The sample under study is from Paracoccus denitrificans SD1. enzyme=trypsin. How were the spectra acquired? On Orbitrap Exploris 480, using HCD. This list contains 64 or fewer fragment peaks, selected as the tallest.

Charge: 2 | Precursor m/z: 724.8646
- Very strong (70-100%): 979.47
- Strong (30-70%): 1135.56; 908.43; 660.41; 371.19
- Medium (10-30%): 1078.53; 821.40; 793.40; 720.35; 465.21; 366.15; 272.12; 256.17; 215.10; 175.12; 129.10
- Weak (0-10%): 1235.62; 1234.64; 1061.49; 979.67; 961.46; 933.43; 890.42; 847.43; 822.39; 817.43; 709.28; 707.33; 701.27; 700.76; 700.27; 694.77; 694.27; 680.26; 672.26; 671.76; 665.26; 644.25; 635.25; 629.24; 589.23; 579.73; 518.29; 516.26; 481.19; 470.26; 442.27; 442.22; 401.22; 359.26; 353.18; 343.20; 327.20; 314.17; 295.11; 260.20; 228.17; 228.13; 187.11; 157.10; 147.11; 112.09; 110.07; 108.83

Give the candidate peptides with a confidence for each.
VDVGVASTSDTLER (99%)

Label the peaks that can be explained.
112.09  imm(R-NH3)
129.10  int(VG-CO)
157.10  int(VG)
175.12  y1
187.11  a2
215.10  b2
228.13  int(GVA)
256.17  int(VGV)
272.12  int(DVG)
314.17  b3
327.20  int(VGVA)
343.20  a4
353.18  b4-H2O
371.19  b4
470.26  b5
518.29  y4
720.35  y6
821.40  y7
890.42  y8-H2O
908.43  y8
961.46  y9-H2O
979.47  y9
1078.53  y10
1135.56  y11
1234.64  y12

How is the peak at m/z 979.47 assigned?
At m/z 979.47: y9, corresponding to the last 9 residues (ASTSDTLER), charge 1+.

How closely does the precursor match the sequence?
The calculated m/z comes out at 724.8650, for an error of -0.6 ppm.

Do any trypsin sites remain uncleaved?
None present.